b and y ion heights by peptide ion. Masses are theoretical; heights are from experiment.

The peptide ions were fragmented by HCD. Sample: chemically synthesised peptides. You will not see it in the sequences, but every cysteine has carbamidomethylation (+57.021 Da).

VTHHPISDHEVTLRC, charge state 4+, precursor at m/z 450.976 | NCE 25
567.942 | 999 "y14^3"
534.260 | 749 "y13^3"
442.887 | 579 "y11^3"
549.281 | 490 "y4"
663.827 | 410 "y11^2"
385.184 | 370 "b10^3"
648.350 | 230 "y5"
201.123 | 190 "b2"
732.357 | 190 "y12^2"
512.752 | 170 "b9^2"
558.759 | 170 "y9^2"
577.273 | 160 "b10^2"
475.241 | 150 "b4"
488.574 | 150 "y12^3"
448.234 | 140 "y3"
342.170 | 120 "b9^3"
418.207 | 120 "b11^3"
457.729 | 100 "y7^2"
338.182 | 90 "b3"
335.150 | 70 "y2"
777.392 | 70 "y6"
615.301 | 60 "y10^2"
444.222 | 50 "b8^2"
179.048 | 40 "y1"
238.124 | 40 "b4^2"
343.193 | 30 "b6^2"
887.437 | 30 "b8"
324.679 | 20 "y5^2"
389.200 | 20 "y6^2"
451.890 | 20 "b12^3"
541.618 | 20 "b14^3"
515.243 | 10 "y8^2"

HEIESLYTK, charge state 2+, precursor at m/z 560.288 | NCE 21
853.467 | 999 "y7"
267.109 | 809 "b2"
982.509 | 569 "y8"
872.415 | 230 "b7"
248.160 | 220 "y2"
740.383 | 180 "y6"
973.463 | 150 "b8"
147.113 | 140 "y1"
380.193 | 140 "b3"
709.352 | 110 "b6"
509.235 | 100 "b4"
611.340 | 100 "y5"
411.224 | 80 "y3"
487.235 | 80 "b8^2"
491.758 | 20 "y8^2"
524.308 | 20 "y4"
596.267 | 20 "b5"

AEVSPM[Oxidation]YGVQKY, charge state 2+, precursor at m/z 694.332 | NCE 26
1001.476 | 999 "y8"
1088.508 | 769 "y9"
201.087 | 749 "b2"
501.242 | 739 "y8^2"
300.155 | 290 "b3"
1187.577 | 290 "y10"
544.758 | 280 "y9^2"
387.187 | 260 "b4"
310.176 | 210 "y2"
594.292 | 180 "y10^2"
757.388 | 100 "y6"
438.235 | 80 "y3"
1078.487 | 80 "b10"
950.429 | 60 "b9"
904.423 | 40 "y7"
182.081 | 30 "y1"
537.303 | 30 "y4"
631.276 | 30 "b6"
794.339 | 30 "b7"
603.795 | 20 "b11^2"
851.360 | 20 "b8"
658.813 | 10 "y11^2"

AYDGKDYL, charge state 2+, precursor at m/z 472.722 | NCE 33
710.336 | 999 "y6"
595.309 | 507 "y5"
235.108 | 358 "b2"
132.102 | 313 "y1"
538.287 | 164 "y4"
650.278 | 119 "b6"
295.165 | 89 "y2"
350.135 | 89 "b3"
873.399 | 89 "y7"
813.341 | 60 "b7"
437.203 | 45 "y7^2"
410.192 | 30 "y3"
535.251 | 30 "b5"

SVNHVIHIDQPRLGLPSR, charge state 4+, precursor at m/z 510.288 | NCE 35
512.307 | 999 "y9^2"
626.362 | 769 "y11^2"
569.820 | 759 "y10^2"
751.434 | 689 "y13^2"
694.891 | 549 "y12^2"
618.015 | 430 "y16^3"
800.968 | 360 "y14^2"
463.597 | 320 "y12^3"
580.001 | 280 "y15^3"
175.119 | 250 "y1"
187.108 | 250 "b2"
537.278 | 210 "b5"
448.277 | 180 "y8^2"
394.214 | 170 "b7^2"
650.362 | 160 "b6"
359.204 | 150 "y3"
380.216 | 120 "y10^3"
438.210 | 120 "b4"
534.314 | 80 "y14^3"
529.309 | 70 "y5"
642.393 | 70 "y6"
501.291 | 60 "y13^3"
508.270 | 50 "b9^2"
787.421 | 40 "b7"
472.288 | 30 "y4"
572.299 | 30 "b10^2"
651.038 | 30 "y17^3"
180.106 | 20 "y3^2"
262.151 | 20 "y2"
399.751 | 20 "y7^2"
450.756 | 20 "b8^2"
466.253 | 20 "b12^3"
503.948 | 20 "b13^3"
560.650 | 20 "b15^3"
622.011 | 20 "b17^3"
840.471 | 20 "b15^2"
1023.606 | 20 "y9"
417.910 | 10 "y11^3"
522.955 | 10 "b14^3"
783.929 | 10 "b14^2"
869.497 | 10 "y15^2"

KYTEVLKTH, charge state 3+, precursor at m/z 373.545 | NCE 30
156.077 | 999 "y1"
257.124 | 849 "y2"
498.303 | 809 "y4"
385.219 | 799 "y3"
597.372 | 370 "y5"
414.235 | 320 "y7^2"
726.414 | 300 "y6"
249.655 | 270 "y4^2"
495.766 | 260 "y8^2"
522.256 | 230 "b4"
621.324 | 160 "b5"
827.462 | 140 "y7"
393.213 | 100 "b3"
292.166 | 80 "b2"
299.190 | 80 "y5^2"

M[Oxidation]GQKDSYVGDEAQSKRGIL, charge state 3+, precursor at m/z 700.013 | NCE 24
501.291 | 999 "y9^2"
436.769 | 624 "y8^2"
819.410 | 524 "y15^2"
826.340 | 524 "b7"
883.458 | 524 "y16^2"
801.494 | 425 "y7"
587.315 | 375 "y11^2"
1173.622 | 375 "y11"
761.897 | 350 "y14^2"
549.232 | 325 "b10^2"
613.753 | 325 "b11^2"
872.531 | 300 "y8"
1097.457 | 300 "b10"
925.408 | 275 "b8"
333.123 | 200 "b3"
586.404 | 200 "y5"
636.849 | 200 "y12^2"
458.309 | 175 "y4"
558.804 | 175 "y10^2"
463.208 | 150 "b8^2"
1226.499 | 150 "b11"
576.245 | 125 "b5"
982.430 | 125 "b9"
401.251 | 100 "y7^2"

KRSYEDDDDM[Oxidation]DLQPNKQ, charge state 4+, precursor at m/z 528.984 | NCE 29
693.759 | 999 "b11^2"
486.267 | 539 "y4"
562.728 | 210 "b9^2"
750.301 | 160 "b12^2"
243.637 | 110 "y4^2"
636.246 | 100 "b10^2"
275.171 | 70 "y2"
147.076 | 60 "y1"
424.500 | 60 "b10^3"
462.842 | 60 "b11^3"
505.215 | 40 "b8^2"
614.326 | 40 "y5"
814.331 | 40 "b13^2"
389.214 | 30 "y3"
664.341 | 10 "b5"
779.368 | 10 "b6"
1009.422 | 10 "b8"

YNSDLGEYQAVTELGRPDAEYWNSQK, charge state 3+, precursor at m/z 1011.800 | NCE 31
278.114 | 999 "b2"
1221.072 | 999 "y21^2"
1128.040 | 833 "y19^2"
362.203 | 520 "y3"
480.173 | 458 "b4"
476.246 | 416 "y4"
897.426 | 416 "y15^2"
982.479 | 395 "y17^2"
1025.469 | 395 "y8"
946.961 | 354 "y16^2"
1046.508 | 354 "y18^2"
365.146 | 270 "b3"
662.326 | 270 "y5"
147.113 | 229 "y1"
947.453 | 229 "b17^2"
1277.614 | 229 "y22^2"
825.389 | 208 "y6"
1237.548 | 208 "y10"
1793.845 | 208 "y15"
1192.561 | 166 "y20^2"
1450.671 | 125 "y12"

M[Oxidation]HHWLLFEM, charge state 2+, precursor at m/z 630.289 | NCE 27
834.408 | 999 "b6"
555.763 | 869 "b8^2"
981.476 | 549 "b7"
721.324 | 529 "b5"
491.242 | 519 "b7^2"
417.708 | 430 "b6^2"
150.058 | 290 "y1"
279.101 | 260 "y2"
1110.519 | 220 "b8"
426.169 | 210 "y3"
608.240 | 200 "b4"
422.160 | 150 "b3"
361.166 | 130 "b5^2"
285.102 | 50 "b2"
539.253 | 50 "y4"
304.624 | 20 "b4^2"
652.337 | 20 "y5"
838.417 | 20 "y6"
975.476 | 20 "y7"

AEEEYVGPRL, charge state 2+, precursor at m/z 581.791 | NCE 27
442.277 | 999 "y4"
962.494 | 629 "y8"
541.346 | 529 "y5"
201.087 | 500 "b2"
704.409 | 500 "y6"
833.452 | 380 "y7"
330.130 | 150 "b3"
385.256 | 140 "y3"
459.172 | 140 "b4"
622.235 | 90 "b5"
721.304 | 30 "b6"
352.708 | 20 "y6^2"
481.751 | 10 "y8^2"
1091.537 | 10 "y9"